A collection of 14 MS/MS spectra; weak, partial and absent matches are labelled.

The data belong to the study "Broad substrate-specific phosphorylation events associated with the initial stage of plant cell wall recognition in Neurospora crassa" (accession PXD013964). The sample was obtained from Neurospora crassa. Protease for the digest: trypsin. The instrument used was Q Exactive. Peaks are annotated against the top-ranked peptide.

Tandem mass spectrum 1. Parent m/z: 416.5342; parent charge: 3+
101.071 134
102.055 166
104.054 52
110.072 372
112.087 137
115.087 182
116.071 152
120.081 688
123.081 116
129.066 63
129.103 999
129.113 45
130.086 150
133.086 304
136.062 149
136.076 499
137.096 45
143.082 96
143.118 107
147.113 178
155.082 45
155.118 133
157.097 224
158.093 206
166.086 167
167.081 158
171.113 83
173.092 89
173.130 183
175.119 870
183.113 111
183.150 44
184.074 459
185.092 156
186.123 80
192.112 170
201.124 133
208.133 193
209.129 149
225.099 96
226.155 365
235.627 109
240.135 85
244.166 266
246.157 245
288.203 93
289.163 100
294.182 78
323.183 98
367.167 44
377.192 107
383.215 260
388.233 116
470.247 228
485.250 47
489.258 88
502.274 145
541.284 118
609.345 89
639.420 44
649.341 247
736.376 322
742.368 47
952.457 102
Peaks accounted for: y_1 at 175.12 | y_2 at 246.16 | y_3 at 383.22 | y_3++ at 192.11 | y_4 at 470.25 | y_4++ at 235.63 | y_5 at 541.28 | b_2 at 226.16 | y_1-NH3 at 158.09 | b_2-NH3 at 209.13 | immonium H at 110.07 | immonium R-NH3 at 112.09 | immonium R at 129.11
Match: KPS[Phospho]LSNASHAR (70%); or KPSLS[Phospho]NASHAR (30%)
Localization is not certain.

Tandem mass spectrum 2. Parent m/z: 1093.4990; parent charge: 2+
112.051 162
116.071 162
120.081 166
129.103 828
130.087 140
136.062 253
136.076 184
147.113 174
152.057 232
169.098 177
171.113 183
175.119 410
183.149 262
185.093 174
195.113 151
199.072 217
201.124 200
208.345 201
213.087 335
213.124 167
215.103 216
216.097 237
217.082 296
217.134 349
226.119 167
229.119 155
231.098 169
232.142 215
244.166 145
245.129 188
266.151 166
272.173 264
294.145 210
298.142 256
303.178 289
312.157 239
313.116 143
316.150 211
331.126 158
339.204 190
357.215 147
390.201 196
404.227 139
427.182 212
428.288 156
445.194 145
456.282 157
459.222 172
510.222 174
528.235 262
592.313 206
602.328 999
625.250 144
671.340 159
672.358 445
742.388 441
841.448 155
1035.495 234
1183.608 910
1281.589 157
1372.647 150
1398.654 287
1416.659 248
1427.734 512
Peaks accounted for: y_1 at 147.11 | y_4 at 390.20 | b_3 at 357.22 | b_4 at 456.28 | b_6 at 672.36 | y_1-H2O at 129.10 | y_1-NH3 at 130.09 | y_3-NH3 at 316.15 | y_5-H3PO4 at 459.22 | y_16-H3PO4 at 1416.66 | b_3-H2O at 339.20 | a_4 at 428.29
Match: KVEVSEPLSGSESAGATS[Phospho]GGEK (60%); or KVEVSEPLSGSES[Phospho]AGATSGGEK (10%); or KVEVSEPLS[Phospho]GSESAGATSGGEK (5%); or KVEVSEPLSGS[Phospho]ESAGATSGGEK (5%)
Localization is not certain.
Probably mixed in: ETVDTNPFPSSAVAS[Phospho]PTTAGR [z=2] - y_1 at 175.12 | b_2 at 231.10 | y_2 at 232.14 | y_3 at 303.18 | y_4 at 404.23 | b_4 at 445.19 | y_6 at 602.33 | y_13 at 1281.59

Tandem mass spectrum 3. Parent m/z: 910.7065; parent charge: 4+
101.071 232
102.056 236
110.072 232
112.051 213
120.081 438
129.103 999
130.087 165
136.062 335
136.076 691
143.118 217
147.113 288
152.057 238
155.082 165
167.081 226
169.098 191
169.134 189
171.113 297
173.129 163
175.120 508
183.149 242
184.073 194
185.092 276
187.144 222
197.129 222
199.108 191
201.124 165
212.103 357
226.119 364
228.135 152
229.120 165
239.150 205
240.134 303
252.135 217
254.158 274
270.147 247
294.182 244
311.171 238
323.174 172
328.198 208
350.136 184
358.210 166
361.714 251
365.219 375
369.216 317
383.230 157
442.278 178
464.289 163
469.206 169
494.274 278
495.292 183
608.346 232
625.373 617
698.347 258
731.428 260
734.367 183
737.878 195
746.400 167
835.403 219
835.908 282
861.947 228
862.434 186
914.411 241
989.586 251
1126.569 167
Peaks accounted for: y_1 at 147.11 | y_7 at 746.40 | b_4++ at 228.14 | b_6 at 625.37 | b_7++ at 361.71 | b_10 at 989.59 | b_10++ at 495.29 | y_1-H2O at 129.10 | y_1-NH3 at 130.09 | y_15-H3PO4++ at 835.91 | y_20-H3PO4++ at 1126.57 | b_2-H2O at 239.15 | b_2-NH3 at 240.13 | b_2-H2O++ at 120.08 | b_3-NH3++ at 169.10 | b_6-NH3 at 608.35 | internal-PTA-H2O at 252.14 | internal-PTA at 270.15 | internal-VPP at 294.18 | internal-QPP at 323.17 | internal-AVPP at 365.22 | internal-PTAV at 369.22 | internal-PPVAV at 464.29 | internal-PNQE at 469.21 | immonium Q at 101.07 | immonium E at 102.06
Match: KQPTAVPPVAVTTPNQEIS[Phospho]QPPS[Phospho]PIRPITNSSK (40%); or KQPTAVPPVAVTT[Phospho]PNQEIS[Phospho]QPPSPIRPITNSSK (10%)
Localization is not certain.

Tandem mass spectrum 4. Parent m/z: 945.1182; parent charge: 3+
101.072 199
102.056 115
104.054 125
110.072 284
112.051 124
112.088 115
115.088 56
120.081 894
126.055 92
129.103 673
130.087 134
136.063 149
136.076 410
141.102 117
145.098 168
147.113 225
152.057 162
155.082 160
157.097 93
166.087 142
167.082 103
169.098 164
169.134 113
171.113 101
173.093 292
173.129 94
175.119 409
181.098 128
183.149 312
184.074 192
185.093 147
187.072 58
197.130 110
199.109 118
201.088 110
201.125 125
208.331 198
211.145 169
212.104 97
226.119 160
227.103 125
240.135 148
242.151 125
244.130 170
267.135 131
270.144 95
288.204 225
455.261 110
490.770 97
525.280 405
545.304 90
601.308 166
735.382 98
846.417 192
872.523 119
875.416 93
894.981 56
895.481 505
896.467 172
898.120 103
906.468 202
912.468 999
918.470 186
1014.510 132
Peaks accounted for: y_1 at 175.12 | y_2 at 288.20 | y_4 at 545.30 | y_7 at 872.52 | b_9++ at 490.77 | b_2-NH3++ at 120.08 | b_10-H3PO4++ at 525.28 | p-H3PO4+++ at 912.47 | internal-PAA at 240.14 | immonium Q at 101.07 | immonium E at 102.06 | immonium R-NH3 at 112.09
Match: RVGTSPRPES[Phospho]PAASNSGDDLTIEQLR (55%)

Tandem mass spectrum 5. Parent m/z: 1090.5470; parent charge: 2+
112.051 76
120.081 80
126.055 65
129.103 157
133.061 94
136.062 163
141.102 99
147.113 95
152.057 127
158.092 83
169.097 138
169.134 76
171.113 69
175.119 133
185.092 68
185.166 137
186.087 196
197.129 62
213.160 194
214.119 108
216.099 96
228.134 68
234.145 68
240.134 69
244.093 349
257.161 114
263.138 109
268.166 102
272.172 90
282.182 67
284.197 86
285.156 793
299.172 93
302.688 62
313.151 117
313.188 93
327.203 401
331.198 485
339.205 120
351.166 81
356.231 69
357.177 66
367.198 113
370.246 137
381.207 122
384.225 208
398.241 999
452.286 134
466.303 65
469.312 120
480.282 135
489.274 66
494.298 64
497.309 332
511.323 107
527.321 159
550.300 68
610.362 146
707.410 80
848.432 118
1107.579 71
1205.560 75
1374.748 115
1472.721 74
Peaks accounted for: y_1 at 147.11 | y_2 at 234.15 | y_3 at 331.20 | y_5 at 527.32 | b_2 at 213.16 | b_3 at 327.20 | b_4 at 398.24 | b_5 at 497.31 | y_1-H2O at 129.10 | y_3-H2O at 313.19 | y_6-H3PO4 at 610.36 | y_12-H3PO4 at 1205.56 | y_15-H3PO4 at 1472.72 | b_5-NH3 at 480.28 | a_2 at 185.17 | a_4 at 370.25 | a_5 at 469.31 | internal-VGG at 214.12 | internal-AVG at 228.13 | internal-PAV at 268.17 | internal-LPA at 282.18 | internal-AVL at 284.20 | internal-VNA at 285.16 | internal-VNAV at 384.23
Match: IVNAVLPAVGGS[Phospho]VTNT[Phospho]PVPSK (65%); or IVNAVLPAVGGSVT[Phospho]NT[Phospho]PVPSK (30%)
Localization is not certain.

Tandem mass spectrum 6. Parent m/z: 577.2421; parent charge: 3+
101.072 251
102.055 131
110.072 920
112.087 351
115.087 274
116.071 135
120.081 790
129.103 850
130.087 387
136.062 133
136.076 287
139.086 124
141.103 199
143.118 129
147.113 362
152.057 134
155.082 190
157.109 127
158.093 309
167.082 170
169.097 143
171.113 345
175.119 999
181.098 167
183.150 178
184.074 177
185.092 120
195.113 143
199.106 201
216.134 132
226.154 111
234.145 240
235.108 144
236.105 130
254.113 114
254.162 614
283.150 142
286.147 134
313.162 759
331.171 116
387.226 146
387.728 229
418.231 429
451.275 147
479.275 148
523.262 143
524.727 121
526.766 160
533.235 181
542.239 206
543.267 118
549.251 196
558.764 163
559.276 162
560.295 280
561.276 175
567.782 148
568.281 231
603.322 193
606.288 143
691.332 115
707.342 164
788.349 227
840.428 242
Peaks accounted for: y_1 at 147.11 | y_2 at 234.15 | y_4 at 418.23 | y_6 at 606.29 | y_7 at 707.34 | b_2 at 254.16 | y_1-H2O at 129.10 | y_1-NH3 at 130.09 | y_2-H2O at 216.13 | b_7-H3PO4 at 788.35 | b_10-H3PO4++ at 542.24 | immonium H at 110.07 | immonium R-NH3 at 112.09 | immonium Y at 136.08
Match: RPS[Phospho]MYGNHTGMPSSK (95%)

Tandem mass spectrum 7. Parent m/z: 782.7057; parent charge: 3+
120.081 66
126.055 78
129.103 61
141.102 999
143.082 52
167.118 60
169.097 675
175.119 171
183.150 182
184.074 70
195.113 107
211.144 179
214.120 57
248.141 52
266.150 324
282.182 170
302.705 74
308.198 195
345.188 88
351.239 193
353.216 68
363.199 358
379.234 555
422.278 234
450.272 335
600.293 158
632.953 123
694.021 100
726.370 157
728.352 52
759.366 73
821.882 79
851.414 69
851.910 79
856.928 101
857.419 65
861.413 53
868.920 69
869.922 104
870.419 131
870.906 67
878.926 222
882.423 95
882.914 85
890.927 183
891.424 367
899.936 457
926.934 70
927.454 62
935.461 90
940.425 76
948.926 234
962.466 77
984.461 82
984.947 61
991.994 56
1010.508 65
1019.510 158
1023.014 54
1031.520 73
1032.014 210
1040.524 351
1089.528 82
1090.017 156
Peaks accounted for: y_1 at 175.12 | y_3 at 363.20 | y_17++ at 948.93 | b_2 at 169.10 | b_3 at 266.15 | b_4 at 379.23 | b_5 at 450.27 | y_3-H2O at 345.19 | y_16-H3PO4++ at 851.41 | y_17-H3PO4++ at 899.94 | y_18-H3PO4++ at 935.46 | y_19-H3PO4++ at 991.99 | y_20-H3PO4++ at 1040.52 | b_3-H2O at 248.14 | a_2 at 141.10 | a_4 at 351.24 | a_5 at 422.28 | internal-PP-CO at 167.12 | internal-PL-CO at 183.15 | internal-PP at 195.11 | internal-PL at 211.14 | internal-PLA at 282.18 | internal-PPL at 308.20 | y_16-H3PO4++ isotope at 851.91
Match: APPLAPPGSGRPSTRQS[Phospho]MDTSR (30%); or APPLAPPGSGRPS[Phospho]TRQSMDTSR (25%); or APPLAPPGS[Phospho]GRPSTRQSMDTSR (15%); or APPLAPPGSGRPST[Phospho]RQSMDTSR (15%)
Localization is not certain.

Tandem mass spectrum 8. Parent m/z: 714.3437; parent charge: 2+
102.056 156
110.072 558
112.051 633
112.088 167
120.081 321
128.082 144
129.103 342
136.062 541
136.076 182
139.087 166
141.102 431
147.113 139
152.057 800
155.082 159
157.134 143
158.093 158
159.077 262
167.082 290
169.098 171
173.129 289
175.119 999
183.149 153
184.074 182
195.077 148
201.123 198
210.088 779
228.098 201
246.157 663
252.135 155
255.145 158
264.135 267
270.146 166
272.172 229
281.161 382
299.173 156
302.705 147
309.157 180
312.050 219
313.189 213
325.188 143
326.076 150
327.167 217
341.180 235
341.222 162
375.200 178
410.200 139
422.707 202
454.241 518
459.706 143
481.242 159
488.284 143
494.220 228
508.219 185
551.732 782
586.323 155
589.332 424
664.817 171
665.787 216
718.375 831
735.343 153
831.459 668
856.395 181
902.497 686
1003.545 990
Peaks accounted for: y_1 at 175.12 | y_2 at 246.16 | y_3 at 375.20 | y_4 at 488.28 | y_5 at 589.33 | y_6 at 718.38 | y_7 at 831.46 | y_8 at 902.50 | y_9 at 1003.55 | b_2 at 159.08 | b_3 at 326.08 | y_1-NH3 at 158.09 | y_11-H3PO4++ at 586.32 | b_3-H3PO4 at 228.10 | b_4-H3PO4 at 327.17 | immonium E at 102.06 | immonium R-NH3 at 112.09
Match: GTS[Phospho]VTAIETIEAR (95%)

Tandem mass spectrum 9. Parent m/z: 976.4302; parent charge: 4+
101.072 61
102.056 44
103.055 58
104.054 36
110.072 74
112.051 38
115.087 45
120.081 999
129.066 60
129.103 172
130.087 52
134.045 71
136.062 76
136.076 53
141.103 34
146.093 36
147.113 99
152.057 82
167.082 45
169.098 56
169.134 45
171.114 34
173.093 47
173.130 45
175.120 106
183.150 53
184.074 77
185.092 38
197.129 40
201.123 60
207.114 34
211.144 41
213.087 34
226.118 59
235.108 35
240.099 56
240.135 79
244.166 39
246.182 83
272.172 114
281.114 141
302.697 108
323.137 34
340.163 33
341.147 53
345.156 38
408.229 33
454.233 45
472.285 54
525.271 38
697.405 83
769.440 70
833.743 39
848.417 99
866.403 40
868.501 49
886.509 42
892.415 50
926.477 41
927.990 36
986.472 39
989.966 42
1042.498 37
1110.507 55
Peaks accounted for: y_1 at 147.11 | y_2 at 246.18 | y_8 at 848.42 | y_10 at 1042.50 | y_17++ at 892.42 | y_1-H2O at 129.10 | y_1-NH3 at 130.09 | b_2-NH3 at 240.10 | b_3-H2O at 340.16 | b_3-NH3 at 341.15 | b_4-NH3 at 454.23 | b_5-NH3 at 525.27 | a_1 at 101.07 | immonium E at 102.06 | immonium H at 110.07 | immonium F at 120.08 | immonium Y at 136.08
Match: QQTIAAAEYQRPHS[Phospho]PS[Phospho]PPPPDTETTGHPAFDGDVK (45%)

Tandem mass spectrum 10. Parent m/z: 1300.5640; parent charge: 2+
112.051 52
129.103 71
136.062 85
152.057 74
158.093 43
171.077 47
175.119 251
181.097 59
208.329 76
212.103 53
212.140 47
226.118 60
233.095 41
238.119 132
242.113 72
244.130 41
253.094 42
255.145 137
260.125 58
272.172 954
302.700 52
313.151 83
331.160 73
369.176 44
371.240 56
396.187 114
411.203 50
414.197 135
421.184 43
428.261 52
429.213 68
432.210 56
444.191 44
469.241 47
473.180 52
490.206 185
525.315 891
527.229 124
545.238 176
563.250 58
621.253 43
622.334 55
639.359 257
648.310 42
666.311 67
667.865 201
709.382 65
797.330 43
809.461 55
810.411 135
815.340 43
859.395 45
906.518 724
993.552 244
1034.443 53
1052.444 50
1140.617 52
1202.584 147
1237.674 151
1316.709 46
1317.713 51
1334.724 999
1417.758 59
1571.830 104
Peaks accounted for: y_1 at 175.12 | y_2 at 272.17 | y_3 at 371.24 | y_4 at 428.26 | y_5 at 525.32 | y_6 at 639.36 | y_8 at 809.46 | y_9 at 906.52 | y_10 at 993.55 | y_11 at 1140.62 | y_12 at 1237.67 | y_13 at 1334.72 | y_13++ at 667.87 | b_3 at 260.13 | b_4 at 331.16 | b_5 at 432.21 | b_6 at 563.25 | y_1-NH3 at 158.09 | y_2-NH3 at 255.15 | y_6-NH3 at 622.33 | y_13-H2O at 1316.71 | y_14-H3PO4 at 1417.76 | y_14-H3PO4++ at 709.38 | y_16-H3PO4 at 1571.83 | b_2-H2O at 171.08 | b_3-H2O at 242.11 | b_4-H2O at 313.15 | b_5-H2O at 414.20 | b_6-H2O at 545.24 | internal-NP at 212.10 | internal-AAT-H2O at 226.12 | internal-TM at 233.10 | internal-AAT at 244.13 | internal-PPFS at 429.21 | y_13-H2O isotope at 1317.71
Match: TSAATMSS[Phospho]NPGT[Phospho]PPFSPGLNPGVPR (60%); or TSAATMS[Phospho]SNPGT[Phospho]PPFSPGLNPGVPR (40%)
Localization is not certain.

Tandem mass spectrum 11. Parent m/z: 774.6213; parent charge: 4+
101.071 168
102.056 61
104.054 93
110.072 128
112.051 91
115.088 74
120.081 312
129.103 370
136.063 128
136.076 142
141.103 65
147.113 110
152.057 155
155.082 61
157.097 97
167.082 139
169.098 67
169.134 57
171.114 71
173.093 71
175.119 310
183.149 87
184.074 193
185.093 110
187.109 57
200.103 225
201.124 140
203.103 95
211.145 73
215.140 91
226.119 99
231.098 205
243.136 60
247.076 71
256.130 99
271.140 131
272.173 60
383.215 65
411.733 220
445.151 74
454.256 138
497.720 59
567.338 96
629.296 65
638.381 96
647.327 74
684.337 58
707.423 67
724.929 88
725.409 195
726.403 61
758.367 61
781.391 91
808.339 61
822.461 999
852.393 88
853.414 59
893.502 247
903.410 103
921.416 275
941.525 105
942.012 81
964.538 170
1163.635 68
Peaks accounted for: y_1 at 175.12 | y_3 at 383.22 | y_4 at 454.26 | y_5 at 567.34 | y_6 at 638.38 | y_7 at 725.41 | y_8 at 822.46 | y_8++ at 411.73 | y_9 at 893.50 | y_10 at 964.54 | y_12 at 1163.64 | b_8 at 808.34 | b_9 at 921.42 | b_9-H2O at 903.41 | internal-AP-CO at 141.10 | internal-TA-H2O at 155.08 | internal-PS-CO at 157.10 | internal-PS-H2O at 167.08 | internal-AP at 169.10 | internal-TA at 173.09 | internal-LP-CO at 183.15 | internal-PS at 185.09 | internal-AQ at 200.10 | internal-SL at 201.12 | internal-LP at 211.15 | internal-TI at 215.14 | internal-MD at 247.08 | internal-APS at 256.13 | internal-AQA at 271.14 | immonium Q at 101.07 | immonium M at 104.05 | immonium H at 110.07 | immonium Y at 136.08
Match: KTMMDGGSLPS[Phospho]PTYTATIAQAAPSAIAAHR (45%); or KTMMDGGSLPSPTY[Phospho]TATIAQAAPSAIAAHR (15%); or KTMMDGGSLPSPTYTAT[Phospho]IAQAAPSAIAAHR (10%); or KTMMDGGSLPSPTYT[Phospho]ATIAQAAPSAIAAHR (10%)
Localization is not certain.

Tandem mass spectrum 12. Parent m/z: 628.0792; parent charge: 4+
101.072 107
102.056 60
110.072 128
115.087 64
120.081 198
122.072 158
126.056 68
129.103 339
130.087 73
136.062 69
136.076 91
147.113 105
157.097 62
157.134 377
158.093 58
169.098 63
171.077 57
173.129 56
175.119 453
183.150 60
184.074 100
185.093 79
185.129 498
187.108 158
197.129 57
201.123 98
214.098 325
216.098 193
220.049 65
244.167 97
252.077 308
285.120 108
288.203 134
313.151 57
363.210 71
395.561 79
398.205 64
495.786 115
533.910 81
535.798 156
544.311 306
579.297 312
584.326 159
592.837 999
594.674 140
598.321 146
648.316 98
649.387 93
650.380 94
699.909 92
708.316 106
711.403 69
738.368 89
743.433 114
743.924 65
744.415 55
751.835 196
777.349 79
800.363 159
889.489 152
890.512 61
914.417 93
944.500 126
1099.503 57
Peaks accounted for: y_1 at 175.12 | y_2 at 288.20 | y_5 at 650.38 | y_8++ at 495.79 | y_9++ at 544.31 | y_9+++ at 363.21 | y_10++ at 592.84 | y_10+++ at 395.56 | y_11++ at 649.39 | y_12++ at 699.91 | b_2 at 216.10 | y_1-NH3 at 158.09 | y_9-NH3++ at 535.80 | y_10-NH3++ at 584.33 | b_3-H3PO4 at 285.12 | b_4-H3PO4 at 398.21 | b_6-H3PO4 at 598.32 | b_7-H3PO4 at 711.40 | immonium Q at 101.07 | immonium H at 110.07
Match: TNS[Phospho]LTVISQSTLPPPSRPQHLR (60%); or TNSLT[Phospho]VISQSTLPPPSRPQHLR (20%); or TNSLTVIS[Phospho]QSTLPPPSRPQHLR (15%)
Localization is not certain.

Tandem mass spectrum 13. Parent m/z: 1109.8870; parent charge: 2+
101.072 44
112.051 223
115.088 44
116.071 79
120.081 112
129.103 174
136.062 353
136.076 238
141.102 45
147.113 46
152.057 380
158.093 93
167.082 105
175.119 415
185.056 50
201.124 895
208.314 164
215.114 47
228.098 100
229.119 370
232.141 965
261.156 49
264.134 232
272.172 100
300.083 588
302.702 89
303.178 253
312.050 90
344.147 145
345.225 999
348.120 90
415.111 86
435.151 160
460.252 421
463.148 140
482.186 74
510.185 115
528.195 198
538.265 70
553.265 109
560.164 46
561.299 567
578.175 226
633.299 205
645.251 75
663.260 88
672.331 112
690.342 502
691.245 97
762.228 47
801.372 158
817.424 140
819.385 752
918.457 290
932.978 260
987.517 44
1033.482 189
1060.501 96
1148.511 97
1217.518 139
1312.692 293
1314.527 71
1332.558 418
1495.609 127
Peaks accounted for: y_1 at 175.12 | y_2 at 232.14 | y_3 at 345.23 | y_4 at 460.25 | y_5 at 561.30 | y_6 at 690.34 | y_7 at 819.39 | y_8 at 918.46 | y_9 at 1033.48 | y_10 at 1148.51 | b_2 at 229.12 | b_3 at 344.15 | y_1-NH3 at 158.09 | y_2-NH3 at 215.11 | y_6-H2O at 672.33 | y_7-H2O at 801.37 | y_12-H3PO4 at 1332.56 | y_13-H3PO4 at 1495.61 | b_5-H3PO4 at 528.20 | a_2 at 201.12 | immonium Y at 136.08
Match: DLDS[Phospho]DYDS[Phospho]DDVEETDIGR (98%)

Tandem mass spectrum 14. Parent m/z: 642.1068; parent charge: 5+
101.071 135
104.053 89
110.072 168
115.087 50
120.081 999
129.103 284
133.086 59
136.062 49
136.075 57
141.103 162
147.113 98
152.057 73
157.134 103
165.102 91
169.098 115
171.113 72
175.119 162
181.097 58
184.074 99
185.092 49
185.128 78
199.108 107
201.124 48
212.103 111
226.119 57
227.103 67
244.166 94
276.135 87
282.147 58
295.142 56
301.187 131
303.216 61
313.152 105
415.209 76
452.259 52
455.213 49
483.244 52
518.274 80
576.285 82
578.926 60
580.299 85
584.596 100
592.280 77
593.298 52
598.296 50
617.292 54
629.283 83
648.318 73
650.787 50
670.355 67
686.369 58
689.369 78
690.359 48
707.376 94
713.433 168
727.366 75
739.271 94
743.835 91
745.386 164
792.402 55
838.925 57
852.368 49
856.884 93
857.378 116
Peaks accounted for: y_1 at 147.11 | y_2 at 303.22 | y_6 at 745.39 | y_10++ at 629.28 | b_2 at 185.13 | y_1-H2O at 129.10 | y_6-H2O at 727.37 | y_8-H3PO4++ at 483.24 | y_10-H3PO4++ at 580.30 | a_2 at 157.13 | internal-PPS at 282.15 | internal-PNT-H2O at 295.14 | internal-PNT at 313.15 | internal-PPSLFQ at 670.36 | immonium Q at 101.07 | immonium H at 110.07 | immonium F at 120.08
Match: LAPNTPPSLFQPAPSHIT[Phospho]PPHT[Phospho]PTEDRK (30%); or LAPNT[Phospho]PPSLFQPAPSHITPPHT[Phospho]PTEDRK (15%); or LAPNTPPSLFQPAPS[Phospho]HITPPHT[Phospho]PTEDRK (10%)
Localization is not certain.